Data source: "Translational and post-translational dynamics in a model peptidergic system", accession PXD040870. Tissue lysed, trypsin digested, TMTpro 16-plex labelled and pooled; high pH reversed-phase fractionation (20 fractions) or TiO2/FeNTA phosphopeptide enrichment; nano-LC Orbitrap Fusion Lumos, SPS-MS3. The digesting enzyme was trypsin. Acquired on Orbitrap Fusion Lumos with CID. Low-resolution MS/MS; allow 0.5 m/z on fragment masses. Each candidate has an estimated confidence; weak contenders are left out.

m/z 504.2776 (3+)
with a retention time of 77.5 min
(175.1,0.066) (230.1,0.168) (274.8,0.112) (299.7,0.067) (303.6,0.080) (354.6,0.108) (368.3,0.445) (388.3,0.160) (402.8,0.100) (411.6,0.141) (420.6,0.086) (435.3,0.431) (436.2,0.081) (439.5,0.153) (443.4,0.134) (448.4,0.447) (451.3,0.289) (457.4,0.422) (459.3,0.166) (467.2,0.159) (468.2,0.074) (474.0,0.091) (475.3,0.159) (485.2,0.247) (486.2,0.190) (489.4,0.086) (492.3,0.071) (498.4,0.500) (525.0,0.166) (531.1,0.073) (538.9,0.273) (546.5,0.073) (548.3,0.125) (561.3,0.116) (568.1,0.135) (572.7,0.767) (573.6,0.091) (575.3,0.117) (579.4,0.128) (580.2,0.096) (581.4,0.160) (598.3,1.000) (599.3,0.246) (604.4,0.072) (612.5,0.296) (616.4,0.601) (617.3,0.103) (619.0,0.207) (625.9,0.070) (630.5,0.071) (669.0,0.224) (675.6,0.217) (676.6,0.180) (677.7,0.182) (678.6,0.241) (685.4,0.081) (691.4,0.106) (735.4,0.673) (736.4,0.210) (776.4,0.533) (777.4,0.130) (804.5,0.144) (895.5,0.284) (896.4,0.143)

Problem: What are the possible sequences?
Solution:
* [TMTpro]-PTIC[Carbamidomethyl]HYFIR, probability 99%

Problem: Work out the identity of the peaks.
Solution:
* 598.3 = y4
* 735.4 = y5
* 616.4 = b3
* 776.4 = b4
* 498.4 = precursor-H2O^3
* 448.4 = y6^2
* 368.3 = y5^2
* 435.3 = y3
* 457.4 = b5^2
* 612.5 = b7^2
* 895.5 = y6
* 538.9 = b6^2
* 485.2 = b2-H2O
* 599.3 = y4 iso1
* 669.0 = b8^2
* 736.4 = y5 iso1
* 475.3 = a2
* 896.4 = y6 iso1
* 777.4 = b4 iso1
* 617.3 = b3 iso1
* 436.2 = y3 iso1
* 299.7 = y4^2
* 175.1 = y1

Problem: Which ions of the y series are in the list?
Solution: y1, y3, y4, y5 and y6.